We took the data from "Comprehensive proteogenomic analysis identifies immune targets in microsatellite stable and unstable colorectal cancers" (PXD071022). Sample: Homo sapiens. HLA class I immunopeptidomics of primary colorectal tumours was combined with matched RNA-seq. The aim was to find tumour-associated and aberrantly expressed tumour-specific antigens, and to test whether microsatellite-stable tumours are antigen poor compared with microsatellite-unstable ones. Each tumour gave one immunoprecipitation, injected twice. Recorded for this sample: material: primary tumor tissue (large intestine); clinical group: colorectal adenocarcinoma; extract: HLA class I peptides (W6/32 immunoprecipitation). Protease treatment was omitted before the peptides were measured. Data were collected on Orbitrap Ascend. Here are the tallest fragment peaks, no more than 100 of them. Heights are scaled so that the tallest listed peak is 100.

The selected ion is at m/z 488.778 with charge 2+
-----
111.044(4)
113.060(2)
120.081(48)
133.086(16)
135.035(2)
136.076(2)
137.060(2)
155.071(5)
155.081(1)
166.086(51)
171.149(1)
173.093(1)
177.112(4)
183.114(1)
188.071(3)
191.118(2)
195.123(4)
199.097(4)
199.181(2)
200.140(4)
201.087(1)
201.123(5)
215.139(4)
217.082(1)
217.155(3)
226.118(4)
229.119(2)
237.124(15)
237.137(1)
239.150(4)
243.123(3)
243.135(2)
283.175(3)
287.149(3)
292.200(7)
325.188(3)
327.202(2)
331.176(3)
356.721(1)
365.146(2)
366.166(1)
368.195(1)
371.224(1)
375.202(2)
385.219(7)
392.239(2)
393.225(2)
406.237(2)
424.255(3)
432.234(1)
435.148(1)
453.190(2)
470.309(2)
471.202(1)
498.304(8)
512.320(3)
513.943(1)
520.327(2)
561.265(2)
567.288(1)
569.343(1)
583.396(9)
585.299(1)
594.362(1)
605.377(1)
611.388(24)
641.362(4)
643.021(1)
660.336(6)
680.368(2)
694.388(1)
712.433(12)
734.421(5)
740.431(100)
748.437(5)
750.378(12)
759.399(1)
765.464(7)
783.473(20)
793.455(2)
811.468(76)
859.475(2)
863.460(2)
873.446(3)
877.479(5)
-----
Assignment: VERLIEAF [almost certain]
Modified residues: none
Molecular formula: C45H73N11O13
Calculated monoisotopic mass: 975.5389 Da
Share of listed intensity explained: 71%
Cleavages seen: 7 of 7
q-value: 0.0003
Precursor neutral mass: 975.541 Da
Order not shown by the fragments: none
Fragment annotation: y1 (166.086); y2 (237.124); y3 (366.166); y6 (748.437); y7 (877.479); b2 (229.119); b3 (385.219); b4 (498.304); b5 (611.388); b6 (740.431); b7 (811.468); b7++ (406.237); y7-H2O (859.475); b3-NH3 (368.195); b5-NH3 (594.362); b7-H2O (793.455); a2 (201.123); a4 (470.309); a5 (583.396); a6 (712.433); a7 (783.473); int(EA-CO) (173.093); int(EA) (201.087); int(IE-CO) (215.139); int(IE) (243.135); int(ERLI) (512.320); imm(F) (120.081)